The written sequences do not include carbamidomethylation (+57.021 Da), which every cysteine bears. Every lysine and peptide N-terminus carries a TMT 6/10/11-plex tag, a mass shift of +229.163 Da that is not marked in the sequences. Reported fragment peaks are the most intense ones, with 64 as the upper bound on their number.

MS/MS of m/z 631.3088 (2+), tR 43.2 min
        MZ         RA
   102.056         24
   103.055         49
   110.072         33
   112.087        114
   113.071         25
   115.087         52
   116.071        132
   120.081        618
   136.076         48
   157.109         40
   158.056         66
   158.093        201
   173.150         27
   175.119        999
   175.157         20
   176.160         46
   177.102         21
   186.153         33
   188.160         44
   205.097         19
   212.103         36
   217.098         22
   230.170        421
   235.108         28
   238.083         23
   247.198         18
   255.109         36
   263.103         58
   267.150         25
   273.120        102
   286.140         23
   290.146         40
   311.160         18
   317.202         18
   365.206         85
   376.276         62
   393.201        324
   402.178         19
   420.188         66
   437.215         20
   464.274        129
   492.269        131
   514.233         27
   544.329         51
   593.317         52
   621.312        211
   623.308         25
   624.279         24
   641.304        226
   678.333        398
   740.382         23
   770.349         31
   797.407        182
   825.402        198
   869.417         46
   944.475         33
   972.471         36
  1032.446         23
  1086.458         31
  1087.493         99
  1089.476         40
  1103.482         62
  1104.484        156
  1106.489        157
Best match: M[+31.9898]VEGFFDR (90%)
Mass error: +1.5 ppm | Explained intensity: 77% | Backbone bonds with an ion: 7 of 7 | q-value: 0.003 | Stretches of unproven order: none
Fragment ions:
175.119: y_1
120.081: immonium F
230.170: cleaved tag
678.333: b_4
393.201: b_1
641.304: y_5
621.312: b_3
158.093: y_1-NH3
825.402: b_5
797.407: a_5
492.269: b_2
464.274: a_2
112.087: immonium R-NH3
273.120: y_2-NH3
1087.493: b_7
365.206: a_1
420.188: y_3-NH3
263.103: FD internal
593.317: a_3
869.417: y_7
290.146: y_2
157.109: y_1-H2O
972.471: b_6
944.475: a_6
770.349: y_6
235.108: FD-CO internal
624.279: y_5-NH3
102.056: immonium E
286.140: VEG internal
177.102: GF-CO internal
437.215: y_3
205.097: GF internal

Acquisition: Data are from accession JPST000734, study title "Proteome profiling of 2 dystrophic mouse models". The specimen is from Mus musculus. Recorded for this sample: strain: C57BL/6 background; material: tibialis anterior muscle; health: mixed: healthy and Duchenne muscular dystrophy models; time: 80 weeks of age; multiplexed genotypes: wild type, mdx, mdx52 (3 mice each); fraction: IEF fraction 39. The digesting enzyme was trypsin. Note that the data were acquired on Q Exactive with HCD fragmentation.